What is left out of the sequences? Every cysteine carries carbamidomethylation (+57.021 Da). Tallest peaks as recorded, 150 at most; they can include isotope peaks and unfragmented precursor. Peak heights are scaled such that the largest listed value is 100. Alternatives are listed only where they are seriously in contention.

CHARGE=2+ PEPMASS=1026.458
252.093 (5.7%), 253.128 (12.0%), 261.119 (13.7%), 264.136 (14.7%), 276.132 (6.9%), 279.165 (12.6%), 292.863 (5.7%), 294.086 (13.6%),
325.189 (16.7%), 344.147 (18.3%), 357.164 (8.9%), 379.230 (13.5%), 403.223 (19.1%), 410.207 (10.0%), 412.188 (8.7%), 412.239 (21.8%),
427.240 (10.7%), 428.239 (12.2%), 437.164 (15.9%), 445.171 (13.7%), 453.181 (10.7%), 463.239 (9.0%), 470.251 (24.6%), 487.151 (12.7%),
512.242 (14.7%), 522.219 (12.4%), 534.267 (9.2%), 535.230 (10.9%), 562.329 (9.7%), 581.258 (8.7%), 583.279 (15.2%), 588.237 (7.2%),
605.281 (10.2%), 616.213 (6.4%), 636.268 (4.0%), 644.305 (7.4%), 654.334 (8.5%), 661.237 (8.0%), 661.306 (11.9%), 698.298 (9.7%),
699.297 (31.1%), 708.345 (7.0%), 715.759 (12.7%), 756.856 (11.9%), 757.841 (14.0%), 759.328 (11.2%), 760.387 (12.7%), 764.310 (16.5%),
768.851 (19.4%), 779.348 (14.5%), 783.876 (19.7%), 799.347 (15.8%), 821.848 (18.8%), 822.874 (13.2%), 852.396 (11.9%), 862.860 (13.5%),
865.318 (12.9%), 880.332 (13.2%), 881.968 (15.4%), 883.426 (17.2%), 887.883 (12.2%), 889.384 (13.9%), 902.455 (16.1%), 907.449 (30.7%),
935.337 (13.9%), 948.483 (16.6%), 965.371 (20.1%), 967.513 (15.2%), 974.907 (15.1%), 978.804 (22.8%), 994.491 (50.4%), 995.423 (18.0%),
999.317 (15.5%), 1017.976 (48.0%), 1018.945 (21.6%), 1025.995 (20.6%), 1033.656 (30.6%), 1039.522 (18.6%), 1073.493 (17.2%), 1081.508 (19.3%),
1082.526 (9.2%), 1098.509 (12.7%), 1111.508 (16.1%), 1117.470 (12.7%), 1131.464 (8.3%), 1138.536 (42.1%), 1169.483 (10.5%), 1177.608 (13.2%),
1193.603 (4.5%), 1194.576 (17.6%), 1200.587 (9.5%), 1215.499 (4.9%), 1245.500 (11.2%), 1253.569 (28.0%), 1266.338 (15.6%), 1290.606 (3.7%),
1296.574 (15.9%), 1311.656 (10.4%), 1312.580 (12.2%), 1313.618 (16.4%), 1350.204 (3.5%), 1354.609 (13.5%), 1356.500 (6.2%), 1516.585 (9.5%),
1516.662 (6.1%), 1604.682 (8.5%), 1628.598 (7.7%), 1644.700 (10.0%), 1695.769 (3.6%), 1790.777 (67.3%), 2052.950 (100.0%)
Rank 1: YVFQCTDGSSFVEEVER, 99%
Molecular formula: C89H130N22O32S
Monoisotopic mass: 2050.8942 Da
Matched intensity: 16%
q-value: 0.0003
From protein: Slit homolog 3 protein (Slit3, Q9WVB4)
Position in protein: 1497-1513
Taxon: Mus musculus
Order taken from the database: Y1-F3, Q4-C5, V15-R17
Ions assigned: {"403.223": "y3", "410.207": "b3", "661.306": "y5", "698.298": "b5", "760.387": "y6", "799.347": "b6", "821.848": "y14 2+", "907.449": "y7", "994.491": "y8", "1081.508": "y9", "1138.536": "y10", "1253.569": "y11", "1354.609": "y12"}

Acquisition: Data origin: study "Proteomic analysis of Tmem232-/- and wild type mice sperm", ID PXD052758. Sample origin: Mus musculus. The sample: material: sperm from caudal epididymis; time: 8 weeks old; multiplexed genotypes: Tmem232 knockout and wild type. The protein sample was treated with trypsin for digestion. Run on timsTOF Pro. The software merged each recognised isotope cluster into one peak at charge 1.